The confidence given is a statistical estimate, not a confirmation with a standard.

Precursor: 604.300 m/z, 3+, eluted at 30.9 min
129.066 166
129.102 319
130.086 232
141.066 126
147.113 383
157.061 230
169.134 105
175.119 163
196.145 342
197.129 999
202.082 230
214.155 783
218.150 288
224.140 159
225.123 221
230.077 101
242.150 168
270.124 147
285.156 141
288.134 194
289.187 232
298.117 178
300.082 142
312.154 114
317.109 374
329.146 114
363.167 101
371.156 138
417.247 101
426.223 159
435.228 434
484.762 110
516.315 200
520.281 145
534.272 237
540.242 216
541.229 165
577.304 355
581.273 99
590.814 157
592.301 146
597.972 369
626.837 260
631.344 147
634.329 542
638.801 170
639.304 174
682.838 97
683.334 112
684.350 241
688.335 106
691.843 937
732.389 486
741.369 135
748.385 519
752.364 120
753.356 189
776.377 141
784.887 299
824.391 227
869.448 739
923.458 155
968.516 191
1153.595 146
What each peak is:
- 175.119: y(1) +R
- 534.272: y(9)^2
- 590.814: y(10)^2 +L
- 634.329: y(11)^2 +S
- 691.843: y(12)^2 +D
- 748.385: y(13)^2 +I
- 682.838: y(12)-H2O^2
- 683.334: y(12)-NH3^2
- 298.117: b(2)-H2O
- 288.134: a(2)
ID: EWIDSLTANSERPHR
Estimated confidence: strong, 90%
Calculated mass: 1809.8758 Da
Matched intensity: 20%
Bond coverage: 6 of 14
Source protein: Phosphate acetyltransferase (GPY51_20055, A0A6L9JSC2)
Neutral mass: 1809.878 Da
Residues the ladder does not order: E1-W2, T7-H14

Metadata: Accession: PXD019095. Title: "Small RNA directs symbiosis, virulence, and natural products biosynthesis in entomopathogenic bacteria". The sample comes from Photorhabdus laumondii. Digested with trypsin. Measured on Q Exactive.